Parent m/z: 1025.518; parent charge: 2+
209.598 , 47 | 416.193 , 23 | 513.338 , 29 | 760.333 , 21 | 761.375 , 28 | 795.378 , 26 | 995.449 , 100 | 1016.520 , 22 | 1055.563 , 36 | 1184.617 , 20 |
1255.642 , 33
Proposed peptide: SAWALHEAEPETTNPVAVK
Confidence: probable
Modified residues: none; Calculated monoisotopic mass: 2049.0167 Da; Explained intensity: 88%; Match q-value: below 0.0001; Taxon: Amycolatopsis mediterranei; Neutral mass: 2049.021 Da; Order not fixed by the main ion series: S1-A4, H6-E7, P10-N14, P15-K19
Labelled peaks: 995.449 = b9, 1055.563 = y10, 1255.642 = y12, 513.338 = y5, 761.375 = y14^2, 795.378 = b7, 416.193 = b4, 1016.520 = precursor-H2O^2, 760.333 = b14-H2O^2, 1184.617 = y11

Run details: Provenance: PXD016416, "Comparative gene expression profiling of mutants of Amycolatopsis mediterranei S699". The material is from Amycolatopsis mediterranei S699. The sample: material: cells. Protease for the digest: trypsin. Tandem mass spectra were obtained on Q Exactive.